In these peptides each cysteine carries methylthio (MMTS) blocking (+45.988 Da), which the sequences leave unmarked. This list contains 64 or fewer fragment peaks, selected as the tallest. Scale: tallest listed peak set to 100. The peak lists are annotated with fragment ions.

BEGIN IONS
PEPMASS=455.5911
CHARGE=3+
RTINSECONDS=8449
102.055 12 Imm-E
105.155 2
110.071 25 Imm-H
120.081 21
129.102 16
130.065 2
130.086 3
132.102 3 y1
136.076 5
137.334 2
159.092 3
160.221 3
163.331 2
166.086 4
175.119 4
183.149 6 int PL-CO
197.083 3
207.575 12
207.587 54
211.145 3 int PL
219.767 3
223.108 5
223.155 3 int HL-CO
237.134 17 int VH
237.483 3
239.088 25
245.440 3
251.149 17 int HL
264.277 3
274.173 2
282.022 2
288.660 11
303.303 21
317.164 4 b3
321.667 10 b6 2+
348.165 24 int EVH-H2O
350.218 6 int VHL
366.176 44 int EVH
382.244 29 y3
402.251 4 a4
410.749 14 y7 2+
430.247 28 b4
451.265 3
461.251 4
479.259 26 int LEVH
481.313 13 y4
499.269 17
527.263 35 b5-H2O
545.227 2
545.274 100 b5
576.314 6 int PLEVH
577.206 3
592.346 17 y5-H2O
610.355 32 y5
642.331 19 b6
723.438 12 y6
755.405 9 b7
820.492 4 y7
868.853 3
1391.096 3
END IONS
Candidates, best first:
1) KGMLDPLEVHLL (0.99)
Modifications: none; Molecular formula: C62H105N15O17S; Calculated mass: 1363.7534 Da; Precursor mass error: -1.4 ppm; Cleavages seen: 8 of 11; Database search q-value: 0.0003; Species: Mus musculus; Neutral mass: 1363.751 Da

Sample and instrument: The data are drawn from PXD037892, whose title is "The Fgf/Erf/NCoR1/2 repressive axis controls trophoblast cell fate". The sample derives from Mus musculus. The study asks how Fgf/Erk signalling inhibition in mouse trophoblast stem cells turns the repressor Erf into a partner of the NCoR1/2 co-repressor complex to drive differentiation. Flag-tagged Erf or Tbl1x was pulled down from nuclear extracts of PD0325901-treated cells and interactors were identified by mass spectrometry. These two runs are Tbl1x-3xFlag pull-downs after PD treatment. Proteins were proteolysed with trypsin. Fragmented using HCD.